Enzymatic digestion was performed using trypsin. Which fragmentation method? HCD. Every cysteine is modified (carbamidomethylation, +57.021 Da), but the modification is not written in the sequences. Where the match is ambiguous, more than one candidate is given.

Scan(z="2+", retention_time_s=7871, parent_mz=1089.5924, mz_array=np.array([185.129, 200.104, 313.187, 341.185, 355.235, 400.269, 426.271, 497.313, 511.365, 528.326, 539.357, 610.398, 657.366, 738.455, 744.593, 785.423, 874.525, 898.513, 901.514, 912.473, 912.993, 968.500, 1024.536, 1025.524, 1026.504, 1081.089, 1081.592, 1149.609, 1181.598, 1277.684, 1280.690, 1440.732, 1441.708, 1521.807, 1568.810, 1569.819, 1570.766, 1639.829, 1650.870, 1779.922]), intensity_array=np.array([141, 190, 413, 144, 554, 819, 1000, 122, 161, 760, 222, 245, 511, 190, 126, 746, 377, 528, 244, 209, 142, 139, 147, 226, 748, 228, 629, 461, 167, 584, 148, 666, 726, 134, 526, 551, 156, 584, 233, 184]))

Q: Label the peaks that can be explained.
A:
AL internal	185.129
QA internal	200.104
LQA internal	313.187
b3	355.235
y3	400.269
b4	426.271
a5	511.365
y4	528.326
b5	539.357
b6	610.398
y5	657.366
b7	738.455
y6	785.423
y7	898.513
b8	901.514
y15^2	912.473
y17-NH3^2	1024.536
precursor-NH3^2	1081.089
y9	1149.609
y10	1277.684
b11	1280.690
y11	1440.732
b13	1521.807
y12	1568.810
y12 isotope	1569.819
y13	1639.829
b14	1650.870

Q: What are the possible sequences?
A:
1) LLQALAQYQNHLQEQPRK (0.99)

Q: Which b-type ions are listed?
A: b3, b4, b5, b6, b7, b8, b11, b13 and b14.

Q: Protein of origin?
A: Myb-binding protein 1A (MYBBP1A, Q9BQG0), residues 162 to 179.

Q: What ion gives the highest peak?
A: m/z 426.271 is labelled b4, which refers to the first 4 residues (LLQA), charge 1+.

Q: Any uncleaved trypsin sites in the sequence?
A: Missed sites: 1, after R17.